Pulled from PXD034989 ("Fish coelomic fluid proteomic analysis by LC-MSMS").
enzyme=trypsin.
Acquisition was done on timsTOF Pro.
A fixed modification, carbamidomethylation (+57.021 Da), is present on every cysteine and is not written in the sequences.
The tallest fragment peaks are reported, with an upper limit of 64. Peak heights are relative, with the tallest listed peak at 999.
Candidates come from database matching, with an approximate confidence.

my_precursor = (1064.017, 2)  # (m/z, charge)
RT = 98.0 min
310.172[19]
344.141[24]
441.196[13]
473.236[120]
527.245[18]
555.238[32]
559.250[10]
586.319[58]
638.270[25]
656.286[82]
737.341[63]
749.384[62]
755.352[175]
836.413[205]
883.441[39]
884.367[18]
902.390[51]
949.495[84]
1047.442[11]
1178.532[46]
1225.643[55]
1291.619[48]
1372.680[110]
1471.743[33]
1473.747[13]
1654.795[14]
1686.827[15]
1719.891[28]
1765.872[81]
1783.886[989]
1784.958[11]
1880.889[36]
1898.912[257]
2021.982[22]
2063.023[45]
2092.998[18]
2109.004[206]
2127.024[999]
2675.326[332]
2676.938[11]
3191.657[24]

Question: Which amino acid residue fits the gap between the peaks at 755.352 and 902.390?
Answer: The separation is 147.038, consistent with methionine (M) with oxidation at residue mass 147.035.

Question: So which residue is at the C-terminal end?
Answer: Lysine, K.

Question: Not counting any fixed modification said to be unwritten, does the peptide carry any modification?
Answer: Reportable modification: yes; oxidation on M8.

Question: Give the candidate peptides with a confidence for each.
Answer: DLDPNTVM(+15.99)YLISYIYYK
Assignment confidence: confident, 99%

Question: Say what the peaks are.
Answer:
y2	310.17
b3	344.14
b4	441.20
y3	473.24
a5	527.25
b5	555.24
PNTVM(+15.99) internal	559.25
y4	586.32
b6-18	638.27
b6	656.29
b7-18	737.34
y5	749.38
b7	755.35
y6	836.41
y14-18^2	883.44
b8-18	884.37
b8	902.39
y7	949.50
b9-18	1047.44
b10	1178.53
y9	1225.64
b11	1291.62
y10	1372.68
y11	1471.74
b14	1654.80
y13	1686.83
y14-64	1719.89
y14-18	1765.87
y14	1783.89
y15-18	1880.89
y15	1898.91
p	2127.02

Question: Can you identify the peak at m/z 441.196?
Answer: m/z 441.196 is b4: the first 4 residues (DLDP), charge 1+.

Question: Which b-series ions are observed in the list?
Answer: b3, b4, b5, b6, b7, b8, b10, b11 and b14.

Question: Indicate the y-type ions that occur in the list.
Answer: y2, y3, y4, y5, y6, y7, y9, y10, y11, y13, y14 and y15.

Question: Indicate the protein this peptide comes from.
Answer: Thyroxine-binding globulin (A0A8D0B186, Sander lucioperca), residues 176 to 192; the same sequence is also encoded elsewhere (other genes: 2).